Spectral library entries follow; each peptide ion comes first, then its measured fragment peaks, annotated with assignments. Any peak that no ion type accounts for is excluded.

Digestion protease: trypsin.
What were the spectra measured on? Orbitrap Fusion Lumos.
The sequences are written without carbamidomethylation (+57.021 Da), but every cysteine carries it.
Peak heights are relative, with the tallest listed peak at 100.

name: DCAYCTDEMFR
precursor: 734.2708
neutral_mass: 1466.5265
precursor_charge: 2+
mz_array: [102.055, 120.081, 133.044, 136.076, 175.119, 248.070, 276.064, 347.101, 453.226, 582.270, 697.297, 798.345, 941.346, 958.373, 1121.437, 1192.474]
intensity_array: [6, 100, 6, 10, 17, 13, 56, 43, 15, 39, 17, 44, 6, 99, 84, 61]
label: ["immonium E", "immonium F", "immonium C(cam)", "immonium Y", "y1", "a2", "b2", "b3", "y3", "y4", "y5", "y6", "y7-NH3", "y7", "y8", "y9"]
Certainty: very high

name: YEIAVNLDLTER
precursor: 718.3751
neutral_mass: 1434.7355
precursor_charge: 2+
mz_array: [102.055, 136.076, 157.133, 175.119, 185.128, 197.128, 215.138, 243.134, 265.118, 293.113, 296.161, 304.160, 314.171, 405.208, 406.196, 477.234, 518.292, 633.318, 746.400, 843.424, 860.445, 959.515, 1030.551, 1143.636, 1272.669]
intensity_array: [5, 61, 4, 18, 11, 3, 4, 3, 61, 100, 5, 3, 4, 6, 21, 8, 28, 22, 16, 5, 89, 78, 93, 57, 6]
label: ["immonium E", "immonium Y", "IA-CO internal", "y1", "IA internal", "LT-H2O internal", "LT internal", "EI internal", "a2", "b2", "EIA-H2O internal", "y2", "EIA internal", "y3", "b3", "b4", "y4", "y5", "y6", "y7-NH3", "y7", "y8", "y9", "y10", "y11"]
Certainty: very high

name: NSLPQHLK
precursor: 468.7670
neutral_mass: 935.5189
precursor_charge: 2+
mz_array: [101.071, 110.071, 129.102, 130.086, 147.113, 173.128, 174.087, 183.113, 184.072, 185.055, 201.123, 202.082, 223.155, 226.118, 251.150, 260.196, 297.155, 298.137, 315.166, 363.177, 379.245, 397.255, 460.251, 476.260, 507.303, 508.287, 525.313, 605.344, 622.366, 735.449, 822.483]
intensity_array: [3, 7, 2, 2, 4, 6, 16, 2, 6, 1, 1, 23, 2, 5, 9, 4, 11, 5, 12, 15, 1, 21, 1, 14, 2, 4, 5, 2, 100, 15, 4]
label: ["immonium Q", "immonium H", "y1-H2O", "y1-NH3", "y1", "SL-CO internal", "a2", "SL-H2O internal", "b2-H2O", "b2-NH3", "SL internal", "b2", "HL-CO internal", "PQ internal", "HL internal", "y2", "b3-H2O", "b3-NH3", "b3", "PQH internal", "y3-H2O", "y3", "p-NH3 2+", "LPQH internal", "y4-H2O", "y4-NH3", "y4", "y5-NH3", "y5", "y6", "y7"]
Certainty: very high

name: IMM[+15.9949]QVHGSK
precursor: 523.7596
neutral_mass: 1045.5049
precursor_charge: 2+
mz_array: [104.052, 110.071, 129.102, 147.113, 195.086, 217.136, 234.144, 245.131, 279.084, 291.165, 410.215, 428.226, 491.760, 527.293, 638.330, 655.348, 738.388, 802.386, 933.422]
intensity_array: [5, 9, 8, 12, 6, 67, 5, 11, 8, 23, 8, 37, 6, 18, 11, 17, 61, 91, 100]
label: ["immonium M", "immonium H", "y1-H2O", "y1", "HG internal", "a2", "y2", "b2", "MM[+15.9949] internal", "y3", "y4-H2O", "y4", "p-CH4SO 2+", "y5", "y6-NH3", "y6", "y7-CH4SO", "y7", "y8"]
Certainty: very high